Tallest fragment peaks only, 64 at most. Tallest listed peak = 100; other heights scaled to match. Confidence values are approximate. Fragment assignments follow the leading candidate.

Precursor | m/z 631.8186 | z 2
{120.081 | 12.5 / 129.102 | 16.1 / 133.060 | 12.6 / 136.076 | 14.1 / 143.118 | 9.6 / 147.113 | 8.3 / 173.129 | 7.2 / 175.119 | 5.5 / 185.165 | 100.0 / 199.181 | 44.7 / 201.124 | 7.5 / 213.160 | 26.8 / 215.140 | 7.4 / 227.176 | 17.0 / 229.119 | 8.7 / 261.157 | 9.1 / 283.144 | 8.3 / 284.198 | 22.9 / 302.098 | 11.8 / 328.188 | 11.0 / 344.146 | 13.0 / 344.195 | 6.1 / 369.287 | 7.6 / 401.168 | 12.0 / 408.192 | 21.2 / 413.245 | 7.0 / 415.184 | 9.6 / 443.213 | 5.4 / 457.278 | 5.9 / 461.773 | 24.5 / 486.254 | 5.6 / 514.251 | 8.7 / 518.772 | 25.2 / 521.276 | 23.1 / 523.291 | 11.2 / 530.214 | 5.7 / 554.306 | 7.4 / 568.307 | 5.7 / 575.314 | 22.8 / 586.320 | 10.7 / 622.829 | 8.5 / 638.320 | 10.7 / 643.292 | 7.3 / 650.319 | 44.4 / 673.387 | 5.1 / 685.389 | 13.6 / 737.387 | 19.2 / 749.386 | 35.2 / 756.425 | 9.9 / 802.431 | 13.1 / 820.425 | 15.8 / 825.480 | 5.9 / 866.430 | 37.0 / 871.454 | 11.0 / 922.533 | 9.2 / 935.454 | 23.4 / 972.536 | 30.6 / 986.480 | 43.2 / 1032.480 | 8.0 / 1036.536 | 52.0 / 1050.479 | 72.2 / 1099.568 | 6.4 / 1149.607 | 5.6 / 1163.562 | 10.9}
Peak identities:
a2 185.165
y9 1050.479
y5 650.319
y9-CH4SO 986.480
y6 749.386
b2 213.160
y8 935.454
y4 521.276
y3 408.192
y1-H2O 129.102
y7 820.425
y6-CH4SO 685.389
internal LDD 344.146
internal DDAV 401.168
internal DDA 302.098
b3 328.188
y8-CH4SO 871.454
y10 1163.562
y5-CH4SO 586.320
y7-CH4SO 756.425
internal LDDA 415.184
y2 261.157
b5 514.251
y1 147.113
y10-CH4SO 1099.568
y3-CH4SO 344.195
y4-CH4SO 457.278
a5 486.254
b4 443.213
Match: VLDDAVELM[Oxidation]NK [secure]
Elemental formula: C53H91N13O20S; Calculated monoisotopic mass: 1261.6224 Da; Error: +0.2 ppm; Share of listed intensity explained: 54%; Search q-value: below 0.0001; Residues the ladder does not order: none
Probable co-eluting peptide: ILGIEVDTM[Oxidation]KK, charge 2, m/z 631.86; its peaks: b2 227.176, b3 284.198, y4 523.291, y5 638.320, y6 737.387, y7 866.430, y9 1036.536

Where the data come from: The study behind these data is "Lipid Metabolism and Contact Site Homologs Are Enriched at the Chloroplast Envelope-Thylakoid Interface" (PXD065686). Species of origin: Lathyrus oleraceus. The digesting enzyme was trypsin. The instrument used was Orbitrap Eclipse.